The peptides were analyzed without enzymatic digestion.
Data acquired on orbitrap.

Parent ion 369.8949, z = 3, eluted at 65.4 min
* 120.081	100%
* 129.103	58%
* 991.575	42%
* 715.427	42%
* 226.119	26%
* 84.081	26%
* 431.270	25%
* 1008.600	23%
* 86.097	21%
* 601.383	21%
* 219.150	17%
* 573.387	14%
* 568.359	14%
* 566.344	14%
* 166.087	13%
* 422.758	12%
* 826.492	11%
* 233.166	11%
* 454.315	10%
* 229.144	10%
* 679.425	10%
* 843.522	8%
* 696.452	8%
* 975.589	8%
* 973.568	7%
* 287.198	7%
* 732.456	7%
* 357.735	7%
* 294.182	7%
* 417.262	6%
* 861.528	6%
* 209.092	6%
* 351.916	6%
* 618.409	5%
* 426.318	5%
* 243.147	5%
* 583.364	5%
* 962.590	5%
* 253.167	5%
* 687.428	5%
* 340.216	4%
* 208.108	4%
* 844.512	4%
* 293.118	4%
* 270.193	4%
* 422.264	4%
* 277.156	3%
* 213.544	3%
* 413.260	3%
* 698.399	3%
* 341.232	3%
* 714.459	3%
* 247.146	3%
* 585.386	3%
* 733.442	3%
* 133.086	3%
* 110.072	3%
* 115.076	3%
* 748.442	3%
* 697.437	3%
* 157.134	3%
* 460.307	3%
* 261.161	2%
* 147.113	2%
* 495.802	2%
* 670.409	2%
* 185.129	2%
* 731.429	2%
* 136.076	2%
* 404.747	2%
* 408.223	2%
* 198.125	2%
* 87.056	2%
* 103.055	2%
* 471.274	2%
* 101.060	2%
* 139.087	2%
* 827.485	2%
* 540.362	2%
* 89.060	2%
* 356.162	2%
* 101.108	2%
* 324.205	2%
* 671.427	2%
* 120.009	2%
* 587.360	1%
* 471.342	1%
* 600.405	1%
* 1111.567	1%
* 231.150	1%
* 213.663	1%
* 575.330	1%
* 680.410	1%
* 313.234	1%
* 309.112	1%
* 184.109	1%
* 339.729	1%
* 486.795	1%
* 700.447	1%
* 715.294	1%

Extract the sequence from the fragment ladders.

The precursor sits at m/z 369.8949 with charge 3+, so the neutral mass is 1106.663 Da.

y ladder from the C-terminus, baseline water + proton = 19.018:
y1 166.087: +147.069 = F
y2 294.182: +128.095 = K
y3 408.223: +114.041 = N
y? 748.442: +340.219 = residues left unassigned
y? 861.528: +113.086 = L/I
y? 1008.600: +147.072 = F
Remainder from the last y ion to MH+: 99.07 = V

b series read N-terminus first; origin at a proton (1.007):
b2 247.146: +246.139 = a gap, perhaps F + V
b? 587.360: +340.214 = residues left unassigned
b? 700.447: +113.087 = L/I
The whole peptide (MH+ - H2O) lies 389.21 above the last b ion, matching residues left unassigned

Joining the ladders at b 587.360 and y 748.442: 227.12 = a gap, perhaps A + R, or L/I + N, or Q + V

That gives VFL<gap 227.12>LNKF; these steps do not settle the rest. Mass does not tell L from I, so L stands for either.

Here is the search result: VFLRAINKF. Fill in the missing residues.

- RA: calculated 227.138, observed 227.12
Calculated mass 1106.660 Da; observed 1106.663 Da.

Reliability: 99%
Labelled peaks: immonium K-NH3 = 84.081, immonium L/I = 86.097, immonium N = 87.056, immonium K = 101.108, immonium F = 120.081, y1 = 166.087, a2 = 219.150, b2 = 247.146, y4^2+ = 261.161, y2-NH3 = 277.156, y2 = 294.182, LRA internal = 341.232, y3 = 408.223, FLR internal = 417.262, y7-NH3^2+ = 422.758, y7^2+ = 431.270, LRAI internal = 454.315, b5 = 587.360, b6 = 700.447, y6-NH3 = 731.429, y6 = 748.442, y7-NH3 = 844.512, y7 = 861.528, y8-NH3 = 991.575, y8 = 1008.600